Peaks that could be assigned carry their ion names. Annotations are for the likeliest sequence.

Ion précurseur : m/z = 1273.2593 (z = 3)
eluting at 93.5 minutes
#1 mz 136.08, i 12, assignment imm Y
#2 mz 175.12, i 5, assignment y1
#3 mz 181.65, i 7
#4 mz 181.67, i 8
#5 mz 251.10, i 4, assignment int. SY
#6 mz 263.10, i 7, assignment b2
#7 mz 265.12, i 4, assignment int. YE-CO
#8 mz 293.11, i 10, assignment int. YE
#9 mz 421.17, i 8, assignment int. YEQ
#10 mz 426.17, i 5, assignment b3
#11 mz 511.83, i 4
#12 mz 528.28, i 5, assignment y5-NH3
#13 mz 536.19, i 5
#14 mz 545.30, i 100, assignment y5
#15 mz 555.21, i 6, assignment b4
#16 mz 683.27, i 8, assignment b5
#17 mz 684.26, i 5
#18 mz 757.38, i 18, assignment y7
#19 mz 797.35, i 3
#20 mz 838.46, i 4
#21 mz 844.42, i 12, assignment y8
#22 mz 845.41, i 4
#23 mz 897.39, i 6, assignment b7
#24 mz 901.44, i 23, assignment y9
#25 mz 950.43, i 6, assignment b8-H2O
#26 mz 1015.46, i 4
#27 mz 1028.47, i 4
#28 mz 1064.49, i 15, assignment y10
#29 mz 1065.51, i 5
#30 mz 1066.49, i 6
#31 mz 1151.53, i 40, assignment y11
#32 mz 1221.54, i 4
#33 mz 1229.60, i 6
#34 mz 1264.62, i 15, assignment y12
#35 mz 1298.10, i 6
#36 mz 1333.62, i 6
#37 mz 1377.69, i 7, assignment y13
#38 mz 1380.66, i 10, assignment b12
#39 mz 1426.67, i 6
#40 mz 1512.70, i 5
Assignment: FDYEQLTAGQARPC(+57.02)GTDGSVGTELISYGSPDPSSVR
Conf.: 90%
Alternative assignments: nothing close
Chemical formula: C162H249N45O60S
Precursor error: +0.6 ppm
Observed mass: 3816.756 Da

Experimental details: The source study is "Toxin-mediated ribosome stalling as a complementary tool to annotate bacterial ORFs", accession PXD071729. The biological material was derived from Mycobacterium tuberculosis H37Rv. The enzyme used for digestion was trypsin. Run on Orbitrap Eclipse.